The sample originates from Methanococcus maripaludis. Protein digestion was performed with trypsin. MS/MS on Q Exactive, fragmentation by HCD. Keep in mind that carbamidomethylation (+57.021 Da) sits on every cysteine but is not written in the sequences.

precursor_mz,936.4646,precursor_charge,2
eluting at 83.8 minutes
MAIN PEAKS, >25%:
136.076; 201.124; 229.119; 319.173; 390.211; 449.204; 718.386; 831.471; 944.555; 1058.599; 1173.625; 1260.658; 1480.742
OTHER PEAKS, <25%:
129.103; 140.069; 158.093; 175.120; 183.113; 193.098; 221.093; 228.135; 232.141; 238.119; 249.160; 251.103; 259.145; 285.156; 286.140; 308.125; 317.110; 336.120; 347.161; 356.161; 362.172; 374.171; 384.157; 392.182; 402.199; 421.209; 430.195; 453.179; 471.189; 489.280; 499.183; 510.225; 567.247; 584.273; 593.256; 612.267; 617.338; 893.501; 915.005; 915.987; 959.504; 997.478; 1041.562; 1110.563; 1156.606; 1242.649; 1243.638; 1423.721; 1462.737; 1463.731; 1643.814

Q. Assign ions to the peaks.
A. imm. Y = 136.076, y1-17 = 158.093, y1 = 175.120, internal YG-28 = 193.098, a2 = 201.124, internal YG = 221.093, internal NI = 228.135, b2 = 229.119, y2 = 232.141, internal YS = 251.103, internal GYS = 308.125, internal SDN = 317.110, y3 = 319.173, b3-18 = 374.171, internal YGY = 384.157, y4 = 390.211, b3 = 392.182, a4 = 421.209, internal SDNI = 430.195, b4 = 449.204, internal YGYS = 471.189, y5 = 489.280, a5 = 584.273, b5 = 612.267, y6 = 617.338, y7 = 718.386, y8 = 831.471, y9 = 944.555, y10-17 = 1041.562, y10 = 1058.599, y11-17 = 1156.606, y11 = 1173.625, y12-18 = 1242.649, y12-17 = 1243.638, y12 = 1260.658, y13 = 1423.721, y14-18 = 1462.737, y14-18 M+1 = 1463.731, y14 = 1480.742, y15 = 1643.814

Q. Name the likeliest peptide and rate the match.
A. DLYGYSDNIITQVASGR [99%]

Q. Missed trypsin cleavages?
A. Zero.

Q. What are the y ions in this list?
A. y1, y2, y3, y4, y5, y6, y7, y8, y9, y10, y11, y12, y13, y14 and y15.

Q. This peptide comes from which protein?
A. Archaeal glutamate synthase [NADPH] (gltB, A0A2L1CAS6), residues 217 to 233 (shared; other genes: 2).